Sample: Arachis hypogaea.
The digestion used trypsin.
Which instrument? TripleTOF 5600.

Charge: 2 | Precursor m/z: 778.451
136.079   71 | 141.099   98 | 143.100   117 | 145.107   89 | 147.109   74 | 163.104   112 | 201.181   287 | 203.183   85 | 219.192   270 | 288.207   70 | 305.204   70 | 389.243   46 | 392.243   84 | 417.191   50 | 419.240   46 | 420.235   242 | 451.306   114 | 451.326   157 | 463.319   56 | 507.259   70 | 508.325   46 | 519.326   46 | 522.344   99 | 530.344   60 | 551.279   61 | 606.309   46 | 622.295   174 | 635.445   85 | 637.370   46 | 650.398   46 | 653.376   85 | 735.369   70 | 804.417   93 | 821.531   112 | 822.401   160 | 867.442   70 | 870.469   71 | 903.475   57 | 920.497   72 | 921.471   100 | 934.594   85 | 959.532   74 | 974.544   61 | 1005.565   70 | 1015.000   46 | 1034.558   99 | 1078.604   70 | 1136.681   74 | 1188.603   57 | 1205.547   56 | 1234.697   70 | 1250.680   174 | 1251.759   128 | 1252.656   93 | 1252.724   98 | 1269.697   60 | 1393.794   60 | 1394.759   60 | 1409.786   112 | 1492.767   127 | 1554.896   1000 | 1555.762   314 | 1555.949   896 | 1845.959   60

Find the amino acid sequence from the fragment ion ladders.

The precursor is at m/z 778.451, its charge is 2+, and its neutral mass is 1554.887 Da.

y series from the C-terminal end, starting value H2O + H+ (19.018):
y1 451.326: +432.308 = K(+304.21)
y2 522.344: +71.018 = A
y3 635.445: +113.101 = L/I
y(n) 821.531: +186.086 = perhaps W, or S + V (order unknown)
y(n) 1136.681: +315.150 = an unassigned stretch
Mass difference, last y ion to MH+: 419.21 = D with the terminal +304.21

b ions read from the N-terminal end; the starting point is a proton (1.007):
b1 420.235: +419.228 = D with the terminal +304.21
b2 507.259: +87.024 = S
b3 622.295: +115.036 = D
b4 735.369: +113.074 = L/I
b5 822.401: +87.032 = S
b6 921.471: +99.070 = V
b7 1034.558: +113.087 = L/I
Going from the last b ion to the whole peptide (MH+ minus water): 503.33 = perhaps A + K(+304.21) (order unknown)

With a calculated mass of 1554.908 Da, (itraq8)-DSDISVIAK(itraq8) is the matched peptide. Caveat: nothing in these steps tells L from I.

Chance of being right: 0.99
Ion assignments: 392.24 (a1), 420.24 (b1), 451.33 (y1), 507.26 (b2), 522.34 (y2), 622.30 (b3), 635.45 (y3), 735.37 (b4), 804.42 (b5-H2O), 821.53 (y5), 822.40 (b5), 903.48 (b6-H2O), 921.47 (b6), 1034.56 (b7), 1136.68 (y8)